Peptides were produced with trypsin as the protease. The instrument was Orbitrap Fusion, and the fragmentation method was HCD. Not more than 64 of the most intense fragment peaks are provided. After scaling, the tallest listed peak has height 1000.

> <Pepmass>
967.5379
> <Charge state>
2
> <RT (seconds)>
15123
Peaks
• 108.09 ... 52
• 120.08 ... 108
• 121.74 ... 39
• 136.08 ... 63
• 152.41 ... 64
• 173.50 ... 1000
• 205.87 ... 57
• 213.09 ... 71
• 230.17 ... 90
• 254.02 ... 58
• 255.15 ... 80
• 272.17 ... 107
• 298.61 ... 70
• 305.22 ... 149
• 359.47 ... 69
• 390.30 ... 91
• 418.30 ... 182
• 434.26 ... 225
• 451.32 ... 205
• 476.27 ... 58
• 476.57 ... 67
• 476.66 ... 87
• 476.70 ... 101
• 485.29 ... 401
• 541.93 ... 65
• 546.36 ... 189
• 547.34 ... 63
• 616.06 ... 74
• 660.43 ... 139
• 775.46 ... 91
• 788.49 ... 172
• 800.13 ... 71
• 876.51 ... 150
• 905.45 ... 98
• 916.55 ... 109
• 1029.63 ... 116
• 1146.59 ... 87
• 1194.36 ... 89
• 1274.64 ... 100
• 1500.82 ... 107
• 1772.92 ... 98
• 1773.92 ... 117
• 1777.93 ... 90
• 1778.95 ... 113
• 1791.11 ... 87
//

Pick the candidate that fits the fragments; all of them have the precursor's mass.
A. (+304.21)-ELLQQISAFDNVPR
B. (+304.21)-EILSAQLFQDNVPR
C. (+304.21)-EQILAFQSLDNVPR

(+304.21)-ELLQQISAFDNVPR, labeled A. Totals of matched b and y ions: 12 for A, 7 for B and 6 for C.

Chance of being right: 99%
Ion assignments: y4 485.29 | b1 434.26 | b4 788.49 | intact tag 305.22 | b3 660.43 | b6 1029.63 | b5 916.55 | immonium F 120.08 | y13 1500.82 | y2 272.17 | y11 1274.64 | y8 905.45 | y10 1146.59 | y2-NH3 255.15 | b2 547.34